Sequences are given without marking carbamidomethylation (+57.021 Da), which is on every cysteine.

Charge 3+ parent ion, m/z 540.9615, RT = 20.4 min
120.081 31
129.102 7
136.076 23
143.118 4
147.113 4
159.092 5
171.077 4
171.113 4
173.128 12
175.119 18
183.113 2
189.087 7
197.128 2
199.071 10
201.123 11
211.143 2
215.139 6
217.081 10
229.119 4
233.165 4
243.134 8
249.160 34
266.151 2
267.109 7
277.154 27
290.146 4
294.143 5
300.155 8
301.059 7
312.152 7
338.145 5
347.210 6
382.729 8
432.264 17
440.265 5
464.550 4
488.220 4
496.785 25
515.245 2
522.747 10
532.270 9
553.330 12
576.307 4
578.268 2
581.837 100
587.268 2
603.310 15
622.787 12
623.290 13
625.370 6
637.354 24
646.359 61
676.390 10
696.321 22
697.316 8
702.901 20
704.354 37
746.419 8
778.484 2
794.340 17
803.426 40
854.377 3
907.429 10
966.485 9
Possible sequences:
#1 ESLEGLEVAPRPPAR [almost certain]
Formula: C70H117N21O23; Precursor error: -0.3 ppm; Matched intensity: 50%; Taxon: Homo sapiens; Observed mass: 1619.863 Da
Peak labels: internal GL-CO (143.118); internal GL (171.113); internal SL-CO (173.128); y1 (175.119); internal SL-H2O (183.113); a2 (189.087); b2-H2O (199.071); internal SL (201.123); internal LE-CO (215.139); b2 (217.081); internal EV (229.119); internal LE (243.134); internal PPA (266.151); internal LEG (300.155); b3-H2O (312.152); y6 2+ (347.210); y7 2+ (382.729); y8 2+ (432.264); y4 (440.265); y9 2+ (496.785); y10 2+ (553.330); y11 2+ (581.837); y12-H2O 2+ (637.354); y12 2+ (646.359); y6-NH3 (676.390); y13 2+ (702.901); y14 2+ (746.419)

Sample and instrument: Sample species: Homo sapiens. Recorded for this sample: run type: fraction series; strain: Hep3B; material: cells; health: hepatocellular carcinoma; method: Q Exactive, data-dependent LC-MS/MS; fraction: fraction 24. Fragmentation used: HCD.